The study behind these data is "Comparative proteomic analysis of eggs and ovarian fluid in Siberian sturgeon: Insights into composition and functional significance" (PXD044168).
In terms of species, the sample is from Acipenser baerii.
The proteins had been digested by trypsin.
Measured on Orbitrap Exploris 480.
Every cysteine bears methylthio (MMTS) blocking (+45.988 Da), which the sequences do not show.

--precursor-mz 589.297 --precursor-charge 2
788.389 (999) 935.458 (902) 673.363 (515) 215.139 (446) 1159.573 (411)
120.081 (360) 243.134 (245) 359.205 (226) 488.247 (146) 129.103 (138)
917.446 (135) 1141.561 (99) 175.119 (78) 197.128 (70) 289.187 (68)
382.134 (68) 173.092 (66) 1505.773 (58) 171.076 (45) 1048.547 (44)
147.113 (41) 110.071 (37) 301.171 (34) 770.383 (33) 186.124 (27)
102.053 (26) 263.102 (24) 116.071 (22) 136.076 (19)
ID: ELFN[Deamidated]GKEPSR (0.99)
PTMs: deamidation on N4
Formula: C51H80N14O18
Theoretical neutral mass: 1176.5775 Da
Matched intensity: 78%
Cleavages seen: 7 of 9
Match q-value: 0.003
From protein: Endoplasmic reticulum chaperone BIP (hspa5, A0A3G2LMS4)
Location: 374-383
Neutral mass: 1176.579 Da
Order taken from the database: G5-K6, P8-S9
Labelled peaks: 175.12 [y1 +R]; 359.21 [y3 +PS]; 488.25 [y4 +E]; 673.36 [y6 +GK]; 788.39 [y7 +N[Deamidated]]; 935.46 [y8 +F]; 1048.55 [y9 +L]; 243.13 [b2 +EL]; 770.38 [y7-H2O]; 917.45 [y8-H2O]; 215.14 [a2]; 186.12 [internal GK]; 263.10 [internal FN[Deamidated]]; 120.08 [F immonium]